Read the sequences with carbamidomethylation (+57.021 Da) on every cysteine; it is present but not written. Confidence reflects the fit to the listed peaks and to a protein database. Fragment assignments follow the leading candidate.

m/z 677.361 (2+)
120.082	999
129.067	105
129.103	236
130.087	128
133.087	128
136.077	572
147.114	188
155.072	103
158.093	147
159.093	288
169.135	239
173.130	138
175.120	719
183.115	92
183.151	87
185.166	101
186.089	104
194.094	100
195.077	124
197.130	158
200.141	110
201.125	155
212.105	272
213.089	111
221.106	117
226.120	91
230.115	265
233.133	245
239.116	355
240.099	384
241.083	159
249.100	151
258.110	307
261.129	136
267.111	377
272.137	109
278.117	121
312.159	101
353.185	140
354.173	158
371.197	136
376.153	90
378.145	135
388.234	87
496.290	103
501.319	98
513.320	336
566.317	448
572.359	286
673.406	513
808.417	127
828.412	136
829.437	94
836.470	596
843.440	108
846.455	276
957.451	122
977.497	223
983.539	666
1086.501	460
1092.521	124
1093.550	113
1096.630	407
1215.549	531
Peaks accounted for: Imm-F = 120.082, Imm-Y = 136.077, y1-NH3 = 158.093, y1 = 175.120, a2 = 230.115, b2-H2O = 240.099, b2-NH3 = 241.083, b2 = 258.110, y2-NH3 = 272.137, b3-H2O = 353.185, b3-NH3 = 354.173, b3 = 371.197, y3 = 388.234, y4 = 501.319, y5 = 572.359, y6 = 673.406, y7 = 836.470, y8 = 983.539, y9 = 1096.630
Top candidate: QEIFYTAIVNR
Est. probability: 99%
Mods: none
Chemical formula: C62H96N16O18
Calculated mass: 1352.7089 Da
Bond coverage: 8 of 10
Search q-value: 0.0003
Taxon: Homo sapiens
Neutral mass: 1352.707 Da

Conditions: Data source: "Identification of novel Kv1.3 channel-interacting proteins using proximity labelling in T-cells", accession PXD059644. Sample source (organism): Homo sapiens. Sample details: strain: Jurkat clone E6-1; material: cells; medium: RPMI-1640 with 10% FBS. Digestion protease: trypsin. The spectra were recorded on Q Exactive. These are deconvoluted peaks, so an ion of higher charge, the precursor included, can appear at its 1+ m/z.